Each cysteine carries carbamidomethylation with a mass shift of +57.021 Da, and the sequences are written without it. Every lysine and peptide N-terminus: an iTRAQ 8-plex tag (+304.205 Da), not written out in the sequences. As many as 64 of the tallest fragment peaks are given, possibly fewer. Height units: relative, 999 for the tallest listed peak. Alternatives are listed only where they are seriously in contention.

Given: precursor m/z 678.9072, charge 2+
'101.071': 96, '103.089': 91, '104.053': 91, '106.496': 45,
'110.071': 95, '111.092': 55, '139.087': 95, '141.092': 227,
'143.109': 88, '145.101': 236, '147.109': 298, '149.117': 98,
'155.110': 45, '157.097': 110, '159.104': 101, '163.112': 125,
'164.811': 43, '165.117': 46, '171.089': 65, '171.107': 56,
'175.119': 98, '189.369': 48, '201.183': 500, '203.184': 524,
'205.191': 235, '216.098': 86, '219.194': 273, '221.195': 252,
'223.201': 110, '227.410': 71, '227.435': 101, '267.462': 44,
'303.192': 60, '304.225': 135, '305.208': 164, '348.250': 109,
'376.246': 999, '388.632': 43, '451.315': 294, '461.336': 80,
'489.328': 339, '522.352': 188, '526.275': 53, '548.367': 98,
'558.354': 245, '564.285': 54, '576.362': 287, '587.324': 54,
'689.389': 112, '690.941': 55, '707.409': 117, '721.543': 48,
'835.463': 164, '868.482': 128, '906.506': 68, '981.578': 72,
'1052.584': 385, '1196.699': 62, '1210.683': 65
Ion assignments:
ion	m/z
y1 +K	451.315
y2 +A	522.352
y5 +SMQ	868.482
y6 +L	981.578
b1 +A	376.246
b2 +L	489.328
b3 +S	576.362
b4 +M	707.409
b5 +Q	835.463
b6 +A	906.506
b3-H2O	558.354
b4-H2O	689.389
a1	348.250
a2	461.336
a3	548.367
imm Q	101.071
imm M	104.053
tag ion	305.208
Match: ALSMQAK
Confidence: 99%
Modifications: only the fixed ones
Monoisotopic mass: 1355.8056 Da
Error: -4.3 ppm
Explained intensity: 41%
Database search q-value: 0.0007
From protein: Steroidogenic factor 1 (NR5A1, A0A452FC16)
Taxon: Capra hircus
Neutral mass: 1355.800 Da

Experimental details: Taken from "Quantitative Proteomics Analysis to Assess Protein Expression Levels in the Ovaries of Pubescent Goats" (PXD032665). The analysed material came from Capra hircus. Conditions of this sample: strain: Anhui white goat; material: ovary; itraq mix: prepubertal and pubertal ovaries. Protease: trypsin. The peptides were measured on Q Exactive HF.